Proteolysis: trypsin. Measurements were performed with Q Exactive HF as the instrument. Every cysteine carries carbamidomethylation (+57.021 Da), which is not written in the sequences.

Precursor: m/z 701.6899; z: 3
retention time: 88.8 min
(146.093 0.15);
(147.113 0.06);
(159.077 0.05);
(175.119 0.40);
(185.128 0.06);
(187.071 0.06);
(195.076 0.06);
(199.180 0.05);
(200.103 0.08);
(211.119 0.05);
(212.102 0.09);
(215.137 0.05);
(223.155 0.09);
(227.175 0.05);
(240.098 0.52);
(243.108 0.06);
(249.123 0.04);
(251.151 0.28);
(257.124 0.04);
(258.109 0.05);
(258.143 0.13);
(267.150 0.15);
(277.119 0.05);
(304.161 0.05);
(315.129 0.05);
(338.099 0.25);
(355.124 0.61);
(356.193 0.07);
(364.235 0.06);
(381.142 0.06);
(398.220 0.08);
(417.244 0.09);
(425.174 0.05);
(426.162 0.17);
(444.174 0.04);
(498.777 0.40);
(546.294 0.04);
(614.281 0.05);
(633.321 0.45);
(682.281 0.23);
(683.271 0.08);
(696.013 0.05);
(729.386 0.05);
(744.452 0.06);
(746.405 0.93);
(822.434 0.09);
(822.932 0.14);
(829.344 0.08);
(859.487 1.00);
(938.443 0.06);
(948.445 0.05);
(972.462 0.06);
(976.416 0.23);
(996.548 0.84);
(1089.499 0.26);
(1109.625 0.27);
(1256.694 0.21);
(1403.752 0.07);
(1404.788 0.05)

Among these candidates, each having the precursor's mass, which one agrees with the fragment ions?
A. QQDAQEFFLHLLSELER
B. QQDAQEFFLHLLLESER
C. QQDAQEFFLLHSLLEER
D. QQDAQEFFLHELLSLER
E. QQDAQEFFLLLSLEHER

A

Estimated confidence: confident
Peak annotations:
- internal DA-CO, 159.077
- y1, 175.119
- internal DA, 187.071
- internal LL-CO, 199.180
- internal AQ, 200.103
- internal LH-CO, 223.155
- internal LL, 227.175
- b2-NH3, 240.098
- internal EF-CO, 249.123
- internal LH, 251.151
- b2, 257.124
- internal QE, 258.109
- internal EF, 277.119
- y2, 304.161
- internal QDA, 315.129
- b3-NH3, 355.124
- internal LHL, 364.235
- internal FLH, 398.220
- y3, 417.244
- b4-H2O, 425.174
- b4-NH3, 426.162
- internal DAQE, 444.174
- y8(2+), 498.777
- y4, 546.294
- b10-NH3(2+), 614.281
- y5, 633.321
- b6-H2O, 682.281
- b6-NH3, 683.271
- p-NH3(3+), 696.013
- y6-NH3, 729.386
- y6, 746.405
- y13-NH3(2+), 822.434
- y13-NH3(2+)+i, 822.932
- b7-H2O, 829.344
- y7, 859.487
- b8-H2O, 976.416
- y8, 996.548
- b9-H2O, 1089.499
- y9, 1109.625
- y10, 1256.694
- y11, 1403.752